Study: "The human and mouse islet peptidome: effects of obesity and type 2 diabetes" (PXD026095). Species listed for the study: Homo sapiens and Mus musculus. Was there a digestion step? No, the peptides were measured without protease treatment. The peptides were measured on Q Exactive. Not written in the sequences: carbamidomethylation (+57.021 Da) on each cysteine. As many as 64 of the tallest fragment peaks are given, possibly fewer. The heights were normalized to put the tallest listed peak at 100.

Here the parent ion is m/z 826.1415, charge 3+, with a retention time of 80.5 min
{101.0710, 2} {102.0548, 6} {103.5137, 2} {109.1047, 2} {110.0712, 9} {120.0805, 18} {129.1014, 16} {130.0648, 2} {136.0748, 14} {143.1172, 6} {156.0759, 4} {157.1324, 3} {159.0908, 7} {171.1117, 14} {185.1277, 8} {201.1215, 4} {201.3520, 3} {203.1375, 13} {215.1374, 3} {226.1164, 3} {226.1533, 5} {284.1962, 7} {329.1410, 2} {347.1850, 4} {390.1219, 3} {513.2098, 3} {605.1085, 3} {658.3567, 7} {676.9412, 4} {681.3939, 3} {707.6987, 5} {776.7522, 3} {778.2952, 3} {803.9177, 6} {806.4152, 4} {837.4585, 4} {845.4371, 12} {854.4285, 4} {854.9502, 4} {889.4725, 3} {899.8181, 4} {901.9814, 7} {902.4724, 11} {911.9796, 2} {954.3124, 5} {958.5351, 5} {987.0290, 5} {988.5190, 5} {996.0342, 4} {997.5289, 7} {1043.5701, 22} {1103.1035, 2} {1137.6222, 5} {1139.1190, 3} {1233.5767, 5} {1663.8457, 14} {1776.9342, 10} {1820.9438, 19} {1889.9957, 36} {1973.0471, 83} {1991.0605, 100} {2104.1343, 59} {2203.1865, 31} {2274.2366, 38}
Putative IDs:
- AVLPQTAHSTSPMRSVLLTLVALA, probability 0.90
Modifications: none | Elemental formula: C110H190N30O32S | Error: +5.8 ppm | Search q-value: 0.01 | Protein: Receptor-type tyrosine-protein phosphatase-like N (PTPRN, Q16849) | Taxon: Homo sapiens
Interpreted peaks:
{101.0710, 2}(immonium Q) {102.0548, 6}(n/a) {103.5137, 2}(n/a) {109.1047, 2}(n/a) {110.0712, 9}(immonium H) {120.0805, 18}(n/a) {129.1014, 16}(n/a) {130.0648, 2}(n/a) {136.0748, 14}(n/a) {143.1172, 6}(a2) {156.0759, 4}(n/a) {157.1324, 3}(n/a) {159.0908, 7}(n/a) {171.1117, 14}(b2) {185.1277, 8}(y2-H2O) {201.1215, 4}(n/a) {201.3520, 3}(n/a) {203.1375, 13}(y2) {215.1374, 3}(LT internal) {226.1164, 3}(PQ internal) {226.1533, 5}(n/a) {284.1962, 7}(b3) {329.1410, 2}(n/a) {347.1850, 4}(n/a) {390.1219, 3}(n/a) {513.2098, 3}(n/a) {605.1085, 3}(n/a) {658.3567, 7}(n/a) {676.9412, 4}(n/a) {681.3939, 3}(b7) {707.6987, 5}(n/a) {776.7522, 3}(n/a) {778.2952, 3}(n/a) {803.9177, 6}(n/a) {806.4152, 4}(n/a) {837.4585, 4}(n/a) {845.4371, 12}(n/a) {854.4285, 4}(n/a) {854.9502, 4}(n/a) {889.4725, 3}(n/a) {899.8181, 4}(n/a) {901.9814, 7}(n/a) {902.4724, 11}(n/a) {911.9796, 2}(n/a) {954.3124, 5}(n/a) {958.5351, 5}(n/a) {987.0290, 5}(b19-H2O^2+) {988.5190, 5}(b10-H2O) {996.0342, 4}(b19^2+) {997.5289, 7}(n/a) {1043.5701, 22}(b20-H2O^2+) {1103.1035, 2}(n/a) {1137.6222, 5}(b22^2+) {1139.1190, 3}(n/a) {1233.5767, 5}(n/a) {1663.8457, 14}(b16) {1776.9342, 10}(b17) {1820.9438, 19}(n/a) {1889.9957, 36}(b18) {1973.0471, 83}(b19-H2O) {1991.0605, 100}(b19) {2104.1343, 59}(b20) {2203.1865, 31}(b21) {2274.2366, 38}(b22)